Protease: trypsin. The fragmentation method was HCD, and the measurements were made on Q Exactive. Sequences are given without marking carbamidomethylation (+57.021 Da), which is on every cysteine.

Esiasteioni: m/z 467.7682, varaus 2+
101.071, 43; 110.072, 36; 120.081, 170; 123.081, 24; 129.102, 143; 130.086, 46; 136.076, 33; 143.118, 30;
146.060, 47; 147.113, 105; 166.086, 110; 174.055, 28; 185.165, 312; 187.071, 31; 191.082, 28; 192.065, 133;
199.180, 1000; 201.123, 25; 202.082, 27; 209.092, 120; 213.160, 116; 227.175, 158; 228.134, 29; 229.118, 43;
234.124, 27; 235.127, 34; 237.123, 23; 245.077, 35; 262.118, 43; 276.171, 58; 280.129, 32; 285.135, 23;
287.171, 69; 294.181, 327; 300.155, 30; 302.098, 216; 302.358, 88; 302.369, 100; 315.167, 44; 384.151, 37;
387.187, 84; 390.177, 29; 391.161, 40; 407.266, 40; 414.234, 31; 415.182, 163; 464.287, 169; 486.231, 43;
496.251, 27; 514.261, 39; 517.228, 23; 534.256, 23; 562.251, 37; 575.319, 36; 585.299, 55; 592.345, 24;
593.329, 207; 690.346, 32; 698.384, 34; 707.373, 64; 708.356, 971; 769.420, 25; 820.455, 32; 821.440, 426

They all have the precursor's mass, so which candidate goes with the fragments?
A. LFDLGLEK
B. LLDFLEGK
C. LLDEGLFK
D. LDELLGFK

Option C. A count of matched b and y ions gives 2 for A, 5 for B, 8 for C and 5 for D.

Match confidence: 0.99
Identified fragments:
| m/z | ion |
|---|---|
| 120.081 | immonium F |
| 129.102 | y1-H2O |
| 130.086 | y1-NH3 |
| 147.113 | y1 |
| 187.071 | int EG |
| 199.180 | a2 |
| 201.123 | int LD-CO |
| 227.175 | b2 |
| 229.118 | int LD |
| 245.077 | int DE |
| 276.171 | y2-H2O |
| 294.181 | y2 |
| 300.155 | int EGL |
| 302.098 | int DEG |
| 407.266 | y3 |
| 415.182 | int LDEG |
| 464.287 | y4 |
| 575.319 | y5-H2O |
| 593.329 | y5 |
| 690.346 | y6-H2O |
| 708.356 | y6 |
| 821.440 | y7 |